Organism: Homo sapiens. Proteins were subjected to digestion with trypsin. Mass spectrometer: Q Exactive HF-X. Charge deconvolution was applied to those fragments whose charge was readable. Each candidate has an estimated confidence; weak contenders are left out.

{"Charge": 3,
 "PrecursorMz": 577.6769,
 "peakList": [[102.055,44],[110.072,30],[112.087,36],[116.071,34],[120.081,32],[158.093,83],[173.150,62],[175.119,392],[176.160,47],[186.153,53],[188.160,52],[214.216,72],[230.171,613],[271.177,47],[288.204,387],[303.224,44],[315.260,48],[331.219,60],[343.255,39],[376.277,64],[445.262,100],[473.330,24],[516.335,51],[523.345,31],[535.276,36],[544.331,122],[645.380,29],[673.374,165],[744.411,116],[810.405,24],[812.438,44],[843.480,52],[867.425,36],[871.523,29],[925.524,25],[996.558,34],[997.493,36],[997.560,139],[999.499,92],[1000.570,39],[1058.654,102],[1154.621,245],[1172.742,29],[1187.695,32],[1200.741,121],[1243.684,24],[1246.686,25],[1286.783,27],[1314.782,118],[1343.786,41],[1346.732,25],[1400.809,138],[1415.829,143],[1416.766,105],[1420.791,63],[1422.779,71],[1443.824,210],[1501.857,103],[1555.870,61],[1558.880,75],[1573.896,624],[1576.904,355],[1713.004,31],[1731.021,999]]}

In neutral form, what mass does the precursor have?
With 1.00728 as the proton mass, (m/z − 1.00728) × 3 = 1730.009 Da.

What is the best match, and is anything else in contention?
[+229.1629]-TGGVEAVK[+229.1629]NELR 99%

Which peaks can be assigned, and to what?
E immonium 102.055; R-NH3 immonium 112.087; y1-NH3 158.093; y1 175.119; intact tag 230.171; y2-NH3 271.177; y2 288.204; a1 303.224; b1 331.219; b3 445.262; a4 516.335; b4 544.331; a5 645.380; b5 673.374; b6 744.411; b7 843.480; y5-NH3 871.523; y7 1058.654; a8 1172.742; y8 1187.695; b8 1200.741; a9 1286.783; b9 1314.782; y10 1343.786; y11 1400.809; a10 1415.829; b10 1443.824; precursor 1731.021

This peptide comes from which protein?
Actin nucleation-promoting factor WASL (WASL, O00401), residues 262 to 273.

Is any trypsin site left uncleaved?
1: after K8.

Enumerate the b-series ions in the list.
b1, b3, b4, b5, b6, b7, b8, b9 and b10.